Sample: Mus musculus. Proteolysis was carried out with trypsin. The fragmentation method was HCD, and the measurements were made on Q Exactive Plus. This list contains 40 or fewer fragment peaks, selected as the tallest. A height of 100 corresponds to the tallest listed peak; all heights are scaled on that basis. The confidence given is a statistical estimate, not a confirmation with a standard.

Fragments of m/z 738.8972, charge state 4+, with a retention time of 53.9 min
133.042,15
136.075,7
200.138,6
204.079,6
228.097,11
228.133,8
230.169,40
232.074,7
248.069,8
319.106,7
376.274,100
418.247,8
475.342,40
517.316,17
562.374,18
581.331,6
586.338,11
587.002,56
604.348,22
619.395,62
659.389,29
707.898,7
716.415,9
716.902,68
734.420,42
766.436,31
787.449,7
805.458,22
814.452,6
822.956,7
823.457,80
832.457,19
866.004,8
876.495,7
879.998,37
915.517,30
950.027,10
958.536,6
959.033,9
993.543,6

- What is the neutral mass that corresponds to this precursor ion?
  The calculation (m/z − 1.00728) × 4 returns 2951.560 Da.

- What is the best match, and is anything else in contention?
  [TMT6plex]-STVSLDQK[TMT6plex]DVNLASC[Carbamidomethyl]AADGSVK[TMT6plex] (prob. 0.99)

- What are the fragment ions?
  y1 at 376.27 | b11²⁺ at 823.46 | b9²⁺ at 716.90 | y4 at 619.40 | y5 at 734.42 | whole tag at 230.17 | y2 at 475.34 | b12²⁺ at 880.00 | b10²⁺ at 766.44 | b13²⁺ at 915.52 | b8²⁺ at 659.39 | b4 at 604.35 | y6 at 805.46 | b6 at 832.46 | y3 at 562.37 | b3 at 517.32 | imm(C(cam)) at 133.04 | b4-H2O at 586.34 | b14-H2O²⁺ at 950.03 | y5-H2O at 716.42 | b14²⁺ at 959.03 | b2 at 418.25 | int. SC[Carbamidomethyl] at 248.07 | int. NL at 228.13 | int. C[Carbamidomethyl]A at 232.07 | int. ASC[Carbamidomethyl] at 319.11 | y7 at 876.50 | b9-H2O²⁺ at 707.90 | y6-H2O at 787.45 | int. C[Carbamidomethyl]A-CO at 204.08 | int. NL-CO at 200.14 | b6-H2O at 814.45

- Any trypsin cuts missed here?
  Missed sites: 1, after K8.

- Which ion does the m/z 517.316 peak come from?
  m/z 517.316 is assigned as b3, that is, the first 3 residues (STV), charge 1+.